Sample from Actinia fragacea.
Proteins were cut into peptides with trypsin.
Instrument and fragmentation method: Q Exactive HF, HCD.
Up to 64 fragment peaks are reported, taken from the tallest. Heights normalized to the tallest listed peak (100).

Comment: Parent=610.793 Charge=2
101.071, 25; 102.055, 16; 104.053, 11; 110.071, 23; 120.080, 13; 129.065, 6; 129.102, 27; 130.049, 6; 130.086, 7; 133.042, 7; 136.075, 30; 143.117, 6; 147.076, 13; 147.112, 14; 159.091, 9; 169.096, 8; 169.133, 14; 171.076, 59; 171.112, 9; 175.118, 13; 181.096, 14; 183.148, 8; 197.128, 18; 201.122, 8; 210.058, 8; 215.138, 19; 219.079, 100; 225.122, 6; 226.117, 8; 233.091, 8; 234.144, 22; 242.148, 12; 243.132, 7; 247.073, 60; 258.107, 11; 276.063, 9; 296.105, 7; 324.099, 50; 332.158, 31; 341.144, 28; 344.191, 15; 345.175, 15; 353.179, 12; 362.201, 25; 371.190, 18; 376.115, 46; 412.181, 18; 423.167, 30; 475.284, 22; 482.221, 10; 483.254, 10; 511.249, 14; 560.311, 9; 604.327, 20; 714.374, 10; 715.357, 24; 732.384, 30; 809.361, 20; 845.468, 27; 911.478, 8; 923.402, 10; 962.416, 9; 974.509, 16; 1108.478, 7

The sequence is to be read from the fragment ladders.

The precursor has m/z 610.793 and charge 2+, which gives a neutral mass of 1219.571 Da.

y series, reading in from the C-terminus, initial value water plus a proton (19.018):
y1 147.112: +128.094 = K
y2 234.144: +87.032 = S
y3 362.201: +128.057 = Q
y4 475.284: +113.083 = L/I
y5 604.327: +129.043 = E
y6 732.384: +128.057 = Q
y7 845.468: +113.084 = L/I
y8 974.509: +129.041 = E
Whole peptide (MH+) minus the last y ion: 246.07 = a gap (could be D + M, in either order)

b-ion series, N-terminus onward, starting at 1.007 (a proton):
b2 247.073: +246.066 = a gap (could be D + M, in either order)
b3 376.115: +129.042 = E

Combined: [gap 246.066]ELQELQSK. These steps give only the mass of each gap. I and L are not distinguished.

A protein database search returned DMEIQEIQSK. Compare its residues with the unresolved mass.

The gap of 246.066 is DM, calculated 246.067.
Peptide mass: 1219.575 Da (calculated).

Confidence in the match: near certain
Peak identities:
101.071	immonium Q
102.055	immonium E
104.053	immonium M
129.102	y1-H2O
130.086	y1-NH3
147.112	y1
219.079	a2
234.144	y2
247.073	b2
344.191	y3-H2O
345.175	y3-NH3
353.179	internal-EIQ-H2O
362.201	y3
371.190	internal-EIQ
376.115	b3
475.284	y4
604.327	y5
714.374	y6-H2O
715.357	y6-NH3
732.384	y6
845.468	y7
974.509	y8